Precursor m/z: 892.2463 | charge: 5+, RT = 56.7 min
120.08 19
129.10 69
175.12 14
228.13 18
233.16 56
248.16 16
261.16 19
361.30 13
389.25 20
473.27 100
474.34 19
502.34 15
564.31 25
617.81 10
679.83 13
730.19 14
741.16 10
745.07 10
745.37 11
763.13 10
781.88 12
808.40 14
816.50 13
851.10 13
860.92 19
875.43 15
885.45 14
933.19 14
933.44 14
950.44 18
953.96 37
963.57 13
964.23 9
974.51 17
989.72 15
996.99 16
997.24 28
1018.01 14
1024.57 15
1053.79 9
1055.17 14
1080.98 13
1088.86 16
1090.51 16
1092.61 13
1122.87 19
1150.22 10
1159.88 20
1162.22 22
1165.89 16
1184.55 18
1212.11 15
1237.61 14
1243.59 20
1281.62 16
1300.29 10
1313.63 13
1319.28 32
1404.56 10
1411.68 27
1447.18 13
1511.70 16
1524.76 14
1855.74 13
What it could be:
  KLFIGGLSFETTDDSLREHFEKWGTLTDC(cam)VVMRDPQTK - probable
Formula: C197H306N52O62S2
Calculated mass: 4456.1832 Da
Bond coverage: 18 of 37
From protein: Heterogeneous nuclear ribonucleoprotein A3 (HNRNPA3, P51991)
Protein positions: 36-73
Species: Homo sapiens
Neutral mass: 4456.195 Da
Residues whose order the peaks leave open: K1-F3, G6-L7, S15-E21, G24-T25, L26-V30, M32-D34, P35-Q36, T37-K38
Assignments: 120.08: F immonium | 129.10: y1-H2O | 228.13: y4-H2O 2+ | 233.16: int LF-CO | 248.16: y2 | 261.16: int LF | 389.25: b3 | 473.27: y4 | 474.34: a4 | 502.34: b4 | 781.88: y13 2+ | 808.40: b21 3+ | 816.50: b8 | 851.10: b22 3+ | 860.92: y15 2+ | 875.43: y7 | 953.96: y16 2+ | 963.57: b9 | 974.51: y8 | 996.99: b18-NH3 2+ | 1018.01: y17 2+ | 1055.17: y26 3+ | 1088.86: y27 3+ | 1092.61: b10 | 1212.11: b21 2+ | 1243.59: y31 3+ | 1300.29: y33 3+ | 1319.28: y34 3+ | 1524.76: b14

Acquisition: Source organism: Homo sapiens. Digested with trypsin. Fragment ions were generated by HCD.